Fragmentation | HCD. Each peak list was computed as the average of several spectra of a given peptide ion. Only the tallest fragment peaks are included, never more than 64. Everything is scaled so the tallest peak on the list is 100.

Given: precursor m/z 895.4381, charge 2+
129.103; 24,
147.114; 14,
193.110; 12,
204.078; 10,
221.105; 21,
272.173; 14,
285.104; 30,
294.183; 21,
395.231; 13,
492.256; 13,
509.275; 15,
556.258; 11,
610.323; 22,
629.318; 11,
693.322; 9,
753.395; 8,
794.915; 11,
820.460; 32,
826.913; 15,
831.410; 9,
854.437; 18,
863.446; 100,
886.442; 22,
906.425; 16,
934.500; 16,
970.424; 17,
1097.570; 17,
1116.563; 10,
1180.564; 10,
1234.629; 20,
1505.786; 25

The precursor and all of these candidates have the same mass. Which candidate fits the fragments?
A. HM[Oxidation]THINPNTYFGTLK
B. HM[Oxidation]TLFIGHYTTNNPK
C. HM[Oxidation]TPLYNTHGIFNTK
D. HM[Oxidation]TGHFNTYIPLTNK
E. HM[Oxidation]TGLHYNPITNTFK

It is E, HM[Oxidation]TGLHYNPITNTFK. Count the b and y ions that match: 5 for A, 6 for B, 7 for C, 5 for D and 17 for E.

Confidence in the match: 0.99
Fragment annotation: 147.114 = y(1), 294.183 = y(2), 395.231 = y(3), 509.275 = y(4), 610.323 = y(5), 820.460 = y(7), 934.500 = y(8), 1097.570 = y(9), 1234.629 = y(10), 1505.786 = y(13), 753.395 = y(13)(2+), 826.913 = y(14)(2+), 285.104 = b(2), 556.258 = b(5), 693.322 = b(6), 970.424 = b(8), 1180.564 = b(10), 129.103 = y(1)-18, 794.915 = y(14)-64(2+), 221.105 = b(2)-64, 492.256 = b(5)-64, 629.318 = b(6)-64, 906.425 = b(8)-64, 1116.563 = b(10)-64, 863.446 = precursor-64(2+), 886.442 = precursor-18(2+)